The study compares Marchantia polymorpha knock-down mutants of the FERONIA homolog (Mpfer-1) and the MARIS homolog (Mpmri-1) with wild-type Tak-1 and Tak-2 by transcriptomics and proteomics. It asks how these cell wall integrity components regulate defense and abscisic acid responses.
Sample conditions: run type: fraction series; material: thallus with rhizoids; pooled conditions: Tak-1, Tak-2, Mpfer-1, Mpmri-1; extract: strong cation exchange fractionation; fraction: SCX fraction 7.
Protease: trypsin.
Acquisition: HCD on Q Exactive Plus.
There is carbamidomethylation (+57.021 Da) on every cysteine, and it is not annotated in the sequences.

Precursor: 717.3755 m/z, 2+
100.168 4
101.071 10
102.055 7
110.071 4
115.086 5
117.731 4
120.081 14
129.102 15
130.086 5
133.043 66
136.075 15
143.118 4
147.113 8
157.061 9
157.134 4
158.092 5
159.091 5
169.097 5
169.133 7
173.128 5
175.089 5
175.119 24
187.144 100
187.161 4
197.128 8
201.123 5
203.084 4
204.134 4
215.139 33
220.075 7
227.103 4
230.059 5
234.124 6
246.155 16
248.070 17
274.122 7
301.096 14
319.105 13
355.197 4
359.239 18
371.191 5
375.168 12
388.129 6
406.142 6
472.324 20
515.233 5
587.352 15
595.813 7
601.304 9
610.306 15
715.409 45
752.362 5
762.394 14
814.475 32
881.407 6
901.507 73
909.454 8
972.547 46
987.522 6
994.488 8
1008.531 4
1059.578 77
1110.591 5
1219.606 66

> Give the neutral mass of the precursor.
The calculation (m/z − 1.00728) × 2 returns 1432.736 Da.

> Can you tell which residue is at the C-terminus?
Arginine, R.

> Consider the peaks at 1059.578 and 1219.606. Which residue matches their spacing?
Gap 160.028: cysteine (C) with carbamidomethylation, residue mass 160.031.

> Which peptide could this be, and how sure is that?
TLCSASVQDIIAR
Certainty: very high, 99%

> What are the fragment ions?
101.071 (imm Q), 133.043 (imm C(cam)), 158.092 (y1-NH3), 175.119 (y1), 187.144 (a2), 197.128 (b2-H2O), 215.139 (b2), 220.075 (internal CS-CO), 230.059 (internal CS-H2O), 246.155 (y2), 248.070 (internal CS), 274.122 (internal LC), 301.096 (internal CSA-H2O), 319.105 (internal CSA), 359.239 (y3), 375.168 (b3), 472.324 (y4), 515.233 (b5-H2O), 587.352 (y5), 601.304 (y11-H2O(2+)), 610.306 (y11(2+)), 715.409 (y6), 814.475 (y7), 901.507 (y8), 972.547 (y9), 1059.578 (y10), 1219.606 (y11)

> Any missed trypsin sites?
Zero.